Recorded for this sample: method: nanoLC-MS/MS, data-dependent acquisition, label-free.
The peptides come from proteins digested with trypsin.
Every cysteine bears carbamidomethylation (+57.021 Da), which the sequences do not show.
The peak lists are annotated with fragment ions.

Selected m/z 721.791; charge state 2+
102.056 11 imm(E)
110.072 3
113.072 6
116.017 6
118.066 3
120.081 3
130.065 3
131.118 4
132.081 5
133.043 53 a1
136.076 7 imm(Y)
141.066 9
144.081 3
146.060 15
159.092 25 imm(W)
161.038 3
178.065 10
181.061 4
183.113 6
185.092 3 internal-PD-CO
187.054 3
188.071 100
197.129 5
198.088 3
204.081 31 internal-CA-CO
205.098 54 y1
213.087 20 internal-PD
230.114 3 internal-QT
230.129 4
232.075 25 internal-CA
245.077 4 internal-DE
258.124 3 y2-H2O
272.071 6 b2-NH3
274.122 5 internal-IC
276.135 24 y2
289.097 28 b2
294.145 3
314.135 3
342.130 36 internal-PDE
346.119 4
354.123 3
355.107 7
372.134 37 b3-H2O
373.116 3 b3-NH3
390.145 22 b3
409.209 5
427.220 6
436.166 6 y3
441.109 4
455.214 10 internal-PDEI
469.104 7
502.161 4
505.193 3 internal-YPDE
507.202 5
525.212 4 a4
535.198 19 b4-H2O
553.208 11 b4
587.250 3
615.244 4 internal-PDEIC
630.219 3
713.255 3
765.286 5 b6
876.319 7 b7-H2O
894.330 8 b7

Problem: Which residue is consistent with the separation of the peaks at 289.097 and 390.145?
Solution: The two peaks differ by 101.048; this matches threonine (T), residue mass 101.048.

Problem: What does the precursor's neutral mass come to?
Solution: 1441.567 Da, which is the difference m/z − 1.00728 multiplied by 2.

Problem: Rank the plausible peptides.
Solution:
* CQTYPDEICAW (99%)

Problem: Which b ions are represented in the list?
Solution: b2, b3, b4, b6 and b7.

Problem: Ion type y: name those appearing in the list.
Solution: y1, y2 and y3.

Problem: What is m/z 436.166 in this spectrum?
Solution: The peak at m/z 436.166 belongs to y3, i.e. the last 3 residues (CAW), charge 1+.